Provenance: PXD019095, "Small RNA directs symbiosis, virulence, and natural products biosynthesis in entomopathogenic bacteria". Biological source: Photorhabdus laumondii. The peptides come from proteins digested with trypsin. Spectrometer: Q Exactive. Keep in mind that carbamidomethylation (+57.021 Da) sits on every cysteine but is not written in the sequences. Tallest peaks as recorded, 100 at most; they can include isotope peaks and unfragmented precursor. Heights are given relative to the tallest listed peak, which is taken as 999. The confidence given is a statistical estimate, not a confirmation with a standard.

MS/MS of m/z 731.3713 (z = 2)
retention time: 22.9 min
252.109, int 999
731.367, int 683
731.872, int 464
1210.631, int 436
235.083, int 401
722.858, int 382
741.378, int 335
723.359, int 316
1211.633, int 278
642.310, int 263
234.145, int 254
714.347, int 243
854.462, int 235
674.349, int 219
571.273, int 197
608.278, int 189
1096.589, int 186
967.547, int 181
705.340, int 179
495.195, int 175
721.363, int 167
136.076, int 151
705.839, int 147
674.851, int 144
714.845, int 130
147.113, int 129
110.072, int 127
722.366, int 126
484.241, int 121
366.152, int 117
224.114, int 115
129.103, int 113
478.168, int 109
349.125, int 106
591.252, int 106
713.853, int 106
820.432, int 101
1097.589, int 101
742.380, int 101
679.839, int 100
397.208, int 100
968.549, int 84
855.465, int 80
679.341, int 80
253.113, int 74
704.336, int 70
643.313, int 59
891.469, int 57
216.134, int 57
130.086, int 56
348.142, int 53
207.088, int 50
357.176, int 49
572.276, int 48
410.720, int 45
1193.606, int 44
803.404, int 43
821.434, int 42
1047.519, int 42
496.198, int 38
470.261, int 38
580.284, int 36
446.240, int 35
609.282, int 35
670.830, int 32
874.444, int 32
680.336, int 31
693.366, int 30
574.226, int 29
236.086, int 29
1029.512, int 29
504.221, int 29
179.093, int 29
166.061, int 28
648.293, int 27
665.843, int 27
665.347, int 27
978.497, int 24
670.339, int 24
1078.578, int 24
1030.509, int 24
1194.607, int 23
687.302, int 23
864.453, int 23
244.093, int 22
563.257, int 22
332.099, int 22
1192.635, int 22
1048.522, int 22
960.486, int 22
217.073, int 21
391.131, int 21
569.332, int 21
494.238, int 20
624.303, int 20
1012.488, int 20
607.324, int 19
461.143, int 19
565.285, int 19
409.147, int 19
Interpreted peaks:
mz,ion
110.072,H immonium
129.103,y1-H2O+
130.086,y1-NH3+
136.076,Y immonium
147.113,y1+
216.134,y2-H2O+
224.114,a2+
234.145,y2+
235.083,b2-NH3+
236.086,b2-NH3+ isotope
244.093,int NE
252.109,b2+
253.113,b2+ isotope
348.142,b3-H2O+
349.125,b3-NH3+
357.176,int NEL
366.152,b3+
397.208,y3+
410.720,b7++
446.240,b8++
470.261,int NELI
478.168,b4-NH3+
484.241,y4+
494.238,int HNEL
495.195,b4+
496.198,b4+ isotope
571.273,y5+
572.276,y5+ isotope
580.284,a5+
591.252,b5-NH3+
608.278,b5+
609.282,b5+ isotope
624.303,y6-H2O+
642.310,y6+
643.313,y6+ isotope
665.347,y12-H2O++
665.843,y12-H2O++ isotope
674.349,y12++
674.851,y12++ isotope
693.366,a6+
704.336,b6-NH3+
721.363,b6+
722.366,b6+ isotope
722.858,precursor-NH3++
723.359,precursor-NH3++ isotope
731.367,precursor++
731.872,precursor++ isotope
741.378,y7+
742.380,y7+ isotope
803.404,b7-NH3+
820.432,b7+
821.434,b7+ isotope
854.462,y8+
855.465,y8+ isotope
874.444,b8-NH3+
891.469,b8+
960.486,b9-H2O+
967.547,y9+
968.549,y9+ isotope
978.497,b9+
1047.519,b10-H2O+
1048.522,b10-H2O+ isotope
1078.578,y10-H2O+
1096.589,y10+
1097.589,y10+ isotope
1193.606,y11-NH3+
1194.607,y11-NH3+ isotope
1210.631,y11+
1211.633,y11+ isotope
Rank 1: NHNELIVASSYSK
P(correct): 0.99
PTMs: none
Calculated monoisotopic mass: 1460.7260 Da
Precursor error: +1.4 ppm
Matched intensity: 86%
Cleavages seen: 12 of 12
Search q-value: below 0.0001
Order taken from the database: none